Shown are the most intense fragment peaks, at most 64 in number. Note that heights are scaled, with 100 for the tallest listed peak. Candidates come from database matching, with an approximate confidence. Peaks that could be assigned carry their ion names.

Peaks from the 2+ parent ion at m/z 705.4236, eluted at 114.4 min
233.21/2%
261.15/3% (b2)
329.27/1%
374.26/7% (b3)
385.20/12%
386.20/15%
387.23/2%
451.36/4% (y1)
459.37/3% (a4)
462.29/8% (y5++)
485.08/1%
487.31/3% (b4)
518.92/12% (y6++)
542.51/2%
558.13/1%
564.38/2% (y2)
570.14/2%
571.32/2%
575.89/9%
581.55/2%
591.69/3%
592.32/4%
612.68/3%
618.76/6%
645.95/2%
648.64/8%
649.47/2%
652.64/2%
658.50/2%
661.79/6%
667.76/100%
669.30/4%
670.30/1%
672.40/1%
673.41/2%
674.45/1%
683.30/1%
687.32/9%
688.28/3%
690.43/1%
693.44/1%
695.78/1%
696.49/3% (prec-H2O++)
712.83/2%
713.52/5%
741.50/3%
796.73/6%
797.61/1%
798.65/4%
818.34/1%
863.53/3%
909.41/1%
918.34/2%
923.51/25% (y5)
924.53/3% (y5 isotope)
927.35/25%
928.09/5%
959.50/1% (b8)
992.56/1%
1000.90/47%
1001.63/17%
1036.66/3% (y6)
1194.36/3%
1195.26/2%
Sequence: FLILPDM[Oxidation]LK[TMTpro] - 50%; something else - 50%
Neutral mass: 1408.833 Da

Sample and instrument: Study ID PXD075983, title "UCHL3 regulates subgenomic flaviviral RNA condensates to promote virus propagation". The sample derives from Homo sapiens. Experimental condition: strain: HEK293; material: streptavidin pulldown of cell lysate; extract: biotinylated proteins (BASU proximity labelling, streptavidin enrichment); mixed conditions: ZIKV sfRNA-BoxB or control RNA motif, Zika virus or mock infection. Digestion enzyme: trypsin. The instrument in this experiment was Q Exactive HF; ions were fragmented by CID. MS2 resolution: low (0.5 m/z tolerance).